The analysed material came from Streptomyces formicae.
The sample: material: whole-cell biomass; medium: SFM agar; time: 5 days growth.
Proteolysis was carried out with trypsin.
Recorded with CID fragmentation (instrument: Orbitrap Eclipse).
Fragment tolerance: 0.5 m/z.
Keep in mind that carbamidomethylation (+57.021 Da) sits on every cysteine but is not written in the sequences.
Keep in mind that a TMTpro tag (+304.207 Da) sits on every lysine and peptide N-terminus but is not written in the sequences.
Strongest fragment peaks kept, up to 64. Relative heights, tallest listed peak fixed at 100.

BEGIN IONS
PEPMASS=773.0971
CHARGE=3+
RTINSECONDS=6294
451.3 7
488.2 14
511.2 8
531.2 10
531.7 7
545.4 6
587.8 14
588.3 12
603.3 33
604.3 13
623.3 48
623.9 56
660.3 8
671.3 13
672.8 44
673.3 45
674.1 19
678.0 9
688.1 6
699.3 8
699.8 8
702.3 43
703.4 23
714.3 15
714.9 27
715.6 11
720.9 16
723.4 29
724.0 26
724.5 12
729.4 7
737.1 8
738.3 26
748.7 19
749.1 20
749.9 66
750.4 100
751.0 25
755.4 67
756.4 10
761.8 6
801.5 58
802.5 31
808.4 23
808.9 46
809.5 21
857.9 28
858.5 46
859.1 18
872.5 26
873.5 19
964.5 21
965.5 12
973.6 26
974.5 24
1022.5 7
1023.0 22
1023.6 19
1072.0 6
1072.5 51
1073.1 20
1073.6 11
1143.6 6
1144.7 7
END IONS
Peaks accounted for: {"y4+": 488.2, "y5+": 603.3, "y5+ M+1": 604.3, "b9++": 623.3, "b10++": 673.3, "y6+": 702.3, "y6+ M+1": 703.4, "b11++": 723.4, "b12-H2O++": 749.9, "y7+": 801.5, "y7+ M+1": 802.5, "b13++": 808.9, "b14++": 858.5, "y8+": 872.5, "b6+": 964.5, "b6+ M+1": 965.5, "y9+": 973.6, "b17++": 1022.5, "b18++": 1072.0, "y11+": 1143.6}
Rank 1: VMDVTNPLAVTAVVDDVVR (prob. 0.90)
Intensity explained: 40%; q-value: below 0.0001; From protein: 2,3-dihydro-2,3-dihydroxybenzoate dehydrogenase (KY5_3428, A0A291QA94); Position in protein: 66-84; Species: Streptomyces formicae; Precursor neutral mass: 2316.269 Da; Order taken from the database: V1-N6, P7-L8, D16-V17